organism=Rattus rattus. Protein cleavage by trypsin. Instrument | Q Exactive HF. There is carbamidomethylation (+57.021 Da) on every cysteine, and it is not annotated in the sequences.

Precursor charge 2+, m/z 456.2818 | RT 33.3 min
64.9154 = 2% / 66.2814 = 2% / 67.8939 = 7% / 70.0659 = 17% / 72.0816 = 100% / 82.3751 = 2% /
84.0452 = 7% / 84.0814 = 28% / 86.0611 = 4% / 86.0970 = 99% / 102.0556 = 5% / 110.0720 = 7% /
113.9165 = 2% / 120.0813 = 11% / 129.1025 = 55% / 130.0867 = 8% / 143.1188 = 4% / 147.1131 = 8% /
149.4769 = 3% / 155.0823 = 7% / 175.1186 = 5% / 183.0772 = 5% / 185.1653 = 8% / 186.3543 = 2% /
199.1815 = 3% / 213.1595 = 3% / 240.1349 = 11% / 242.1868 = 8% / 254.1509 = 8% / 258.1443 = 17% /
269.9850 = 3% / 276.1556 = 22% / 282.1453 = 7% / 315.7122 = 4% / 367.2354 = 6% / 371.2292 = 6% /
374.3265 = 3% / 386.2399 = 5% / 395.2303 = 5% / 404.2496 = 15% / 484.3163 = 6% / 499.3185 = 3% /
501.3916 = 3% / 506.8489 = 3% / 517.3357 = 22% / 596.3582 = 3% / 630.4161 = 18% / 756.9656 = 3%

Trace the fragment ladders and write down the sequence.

Precursor m/z 456.2818, charge 2+, neutral mass 910.549 Da.

Reading from the C-terminal end, the y series starts at water plus a proton (19.018):
y1 147.1131: +128.0953 = K
y2 276.1556: +129.0425 = E
y3 404.2496: +128.0940 = K
y4 517.3357: +113.0861 = L/I
y5 630.4161: +113.0804 = L/I
From: last y ion; to: whole peptide (MH+); difference: 281.14 = an unassigned stretch

We read the b series from the N-terminus, starting from a proton (1.007):
b ion 183.0772: +182.0699 = an unassigned stretch
b ion 282.1453: +99.0681 = V
b ion 395.2303: +113.0850 = L/I

Together the steps give (182.0699 Da)VLLKEK, with each open stretch written as its mass. L stands for leucine or isoleucine, which have the same mass.

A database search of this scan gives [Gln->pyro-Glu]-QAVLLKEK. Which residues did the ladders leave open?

182.0699 = [Gln->pyro-Glu]-QA (calculated 182.069)
Total: 910.549 Da calculated, 910.549 Da from the precursor.

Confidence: almost certain, 99%
What each peak is:
y1	147.11
y2	276.16
y3	404.25
y4	517.34
y5	630.42
y5(2+)	315.71
b2	183.08
b3	282.15
b4	395.23
y1-H2O	129.10
y1-NH3	130.09
y2-H2O	258.14
y3-H2O	386.24
y4-H2O	499.32
a1	84.05
a2	155.08
a3	254.15
a4	367.24
internal VL-CO	185.17
internal VL	213.16
internal LK	242.19
internal LKE	371.23
internal LLKE	484.32
imm(V)	72.08
imm(K-NH3)	84.08
imm(L/I)	86.10
imm(E)	102.06